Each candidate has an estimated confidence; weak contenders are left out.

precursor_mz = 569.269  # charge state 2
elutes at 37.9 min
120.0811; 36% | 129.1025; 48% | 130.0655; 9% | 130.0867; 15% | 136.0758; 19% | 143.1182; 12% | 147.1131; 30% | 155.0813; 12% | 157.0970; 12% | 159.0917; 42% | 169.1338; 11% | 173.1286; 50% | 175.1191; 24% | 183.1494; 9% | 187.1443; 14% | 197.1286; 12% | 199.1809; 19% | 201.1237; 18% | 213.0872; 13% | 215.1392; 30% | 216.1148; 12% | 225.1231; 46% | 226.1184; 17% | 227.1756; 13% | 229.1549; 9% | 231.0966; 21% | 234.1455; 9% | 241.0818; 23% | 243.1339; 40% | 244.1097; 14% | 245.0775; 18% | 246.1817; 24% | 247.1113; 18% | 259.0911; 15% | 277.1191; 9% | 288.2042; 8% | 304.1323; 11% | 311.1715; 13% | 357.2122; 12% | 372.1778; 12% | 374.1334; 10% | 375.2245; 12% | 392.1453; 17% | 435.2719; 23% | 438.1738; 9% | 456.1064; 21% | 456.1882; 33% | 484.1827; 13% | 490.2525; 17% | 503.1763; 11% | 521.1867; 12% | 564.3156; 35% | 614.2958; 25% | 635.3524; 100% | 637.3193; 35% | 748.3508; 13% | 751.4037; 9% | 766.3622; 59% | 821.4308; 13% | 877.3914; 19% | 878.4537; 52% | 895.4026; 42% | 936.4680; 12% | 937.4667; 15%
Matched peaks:
mz,ion
147.1131,y1
246.1817,y2
375.2245,y3
490.2525,y4
637.3193,y5
766.3622,y6
895.4026,y7
243.1339,b2
372.1778,b3
129.1025,y1-18
130.0867,y1-17
229.1549,y2-17
357.2122,y3-18
748.3508,y6-18
877.3914,y7-18
225.1231,b2-18
215.1392,a2
374.1334,int. EFD-18
392.1453,int. EFD
521.1867,int. EEFD
120.0811,immonium F
Call: (ac)-SLEEFDEVK
Estimated probability: 99%
Modified residues: acetylation on the N-terminus
Monoisotopic mass: 1136.5237 Da
Bonds covered: 7 of 8
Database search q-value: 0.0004
Source protein: Nuclear cap-binding protein subunit 2 (CBC2, Q08920)
Protein positions: 2-10
Species: Saccharomyces cerevisiae
Observed mass: 1136.523 Da

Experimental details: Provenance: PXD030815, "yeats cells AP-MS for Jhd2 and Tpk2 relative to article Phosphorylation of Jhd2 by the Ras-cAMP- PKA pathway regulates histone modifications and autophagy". Sample species: Saccharomyces cerevisiae. Sample conditions: material: affinity-purified protein complexes from cell lysate; medium: YPD rich medium; time: grown to OD600 1.0; extract: anti-FLAG or IgG bead affinity purification, on-bead trypsin digest. Protease for the digest: trypsin. Spectra were acquired by HCD fragmentation; the instrument was Q Exactive HF.